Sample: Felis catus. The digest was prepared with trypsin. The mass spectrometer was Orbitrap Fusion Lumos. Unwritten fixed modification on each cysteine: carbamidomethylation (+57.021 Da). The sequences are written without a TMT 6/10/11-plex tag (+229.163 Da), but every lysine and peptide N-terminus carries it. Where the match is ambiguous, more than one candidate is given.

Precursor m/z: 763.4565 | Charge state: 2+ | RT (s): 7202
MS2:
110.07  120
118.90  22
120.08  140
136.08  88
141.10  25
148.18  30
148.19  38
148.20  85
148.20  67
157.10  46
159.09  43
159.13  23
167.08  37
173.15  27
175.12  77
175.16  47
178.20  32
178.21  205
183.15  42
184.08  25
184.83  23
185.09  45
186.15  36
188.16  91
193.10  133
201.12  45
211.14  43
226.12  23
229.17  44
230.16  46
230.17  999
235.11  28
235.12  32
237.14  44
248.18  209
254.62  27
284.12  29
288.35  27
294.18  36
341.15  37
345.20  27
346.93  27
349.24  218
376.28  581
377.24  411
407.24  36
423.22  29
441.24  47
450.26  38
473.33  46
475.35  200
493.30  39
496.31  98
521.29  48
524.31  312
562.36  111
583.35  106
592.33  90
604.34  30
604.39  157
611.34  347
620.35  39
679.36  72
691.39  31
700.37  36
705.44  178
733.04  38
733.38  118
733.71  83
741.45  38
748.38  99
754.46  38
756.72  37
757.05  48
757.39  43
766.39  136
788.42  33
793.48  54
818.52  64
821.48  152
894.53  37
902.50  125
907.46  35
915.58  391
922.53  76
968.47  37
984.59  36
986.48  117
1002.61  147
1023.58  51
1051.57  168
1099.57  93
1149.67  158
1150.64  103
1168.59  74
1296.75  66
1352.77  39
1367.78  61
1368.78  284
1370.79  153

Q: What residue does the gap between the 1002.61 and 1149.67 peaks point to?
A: The peaks are 147.06 apart, matching phenylalanine (F) with residue mass 147.07.

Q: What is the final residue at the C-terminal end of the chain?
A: K = lysine.

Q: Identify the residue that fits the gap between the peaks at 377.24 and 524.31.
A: It works out to 147.07, which fits phenylalanine (F) (residue mass 147.07).

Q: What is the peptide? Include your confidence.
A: {"FFSPLTEVK": "99%"}

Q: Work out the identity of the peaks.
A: 120.08: Imm-F, 157.10: SP-CO internal, 167.08: SP-H2O internal, 183.15: PL-CO internal, 185.09: SP internal, 211.14: PL internal, 230.17: whole tag, 235.11: FS internal, 349.24: a1, 376.28: y1, 377.24: b1, 441.24: PLTE internal, 475.35: y2, 496.31: a2, 524.31: b2, 583.35: a3, 604.39: y3, 611.34: b3, 705.44: y4, 754.46: precursor-H2O 2+, 793.48: a5, 818.52: y5, 821.48: b5, 894.53: a6, 915.58: y6, 922.53: b6, 984.59: y7-H2O, 1002.61: y7, 1023.58: a7, 1051.57: b7, 1149.67: y8, 1150.64: b8

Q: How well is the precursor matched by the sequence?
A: The deviation from the calculated m/z of 763.4552 is +1.8 ppm.

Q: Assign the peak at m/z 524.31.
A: The peak at m/z 524.31 is the ion b2, which here means the first 2 residues (FF), charge 1+.

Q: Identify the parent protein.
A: Deoxyribonuclease (A0ABI7WSF3), residues 140 to 148.